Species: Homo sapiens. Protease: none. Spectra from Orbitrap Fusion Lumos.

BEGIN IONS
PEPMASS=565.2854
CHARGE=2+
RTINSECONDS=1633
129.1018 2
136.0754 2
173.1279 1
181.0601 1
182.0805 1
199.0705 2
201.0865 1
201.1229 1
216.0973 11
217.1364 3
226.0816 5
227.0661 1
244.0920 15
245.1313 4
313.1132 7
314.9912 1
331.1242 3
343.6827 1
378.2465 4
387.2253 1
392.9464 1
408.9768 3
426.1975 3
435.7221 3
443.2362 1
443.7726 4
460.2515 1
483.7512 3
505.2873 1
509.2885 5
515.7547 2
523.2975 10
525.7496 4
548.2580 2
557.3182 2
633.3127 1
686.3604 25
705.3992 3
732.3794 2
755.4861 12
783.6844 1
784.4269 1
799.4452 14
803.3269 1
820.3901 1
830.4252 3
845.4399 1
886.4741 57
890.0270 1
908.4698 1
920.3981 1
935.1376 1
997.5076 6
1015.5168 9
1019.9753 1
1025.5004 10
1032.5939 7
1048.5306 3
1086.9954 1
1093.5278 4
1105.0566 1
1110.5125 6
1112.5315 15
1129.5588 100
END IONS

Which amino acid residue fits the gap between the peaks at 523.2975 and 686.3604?
The match is tyrosine (Y): gap 163.0629, residue mass 163.0633.

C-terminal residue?
Tyrosine, symbol Y.

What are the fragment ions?
136.0754 = imm Y | 173.1279 = SL-CO internal | 182.0805 = y(1) | 201.1229 = SL internal | 216.0973 = a(2) | 226.0816 = b(2)-H2O | 227.0661 = b(2)-NH3 | 244.0920 = b(2) | 313.1132 = b(3)-H2O | 331.1242 = b(3) | 343.6827 = y(5)++ | 426.1975 = b(4)-H2O | 505.2873 = y(4)-H2O | 523.2975 = y(4) | 686.3604 = y(5) | 799.4452 = y(6) | 820.3901 = b(7) | 886.4741 = y(7) | 997.5076 = y(8)-H2O | 1015.5168 = y(8) | 1129.5588 = p

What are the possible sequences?
NESLYGRKY
Reliability: secure, 99%

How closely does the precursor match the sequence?
The expected m/z is 565.2855, making the error -0.1 ppm.

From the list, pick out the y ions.
y1, y4, y5, y6, y7 and y8.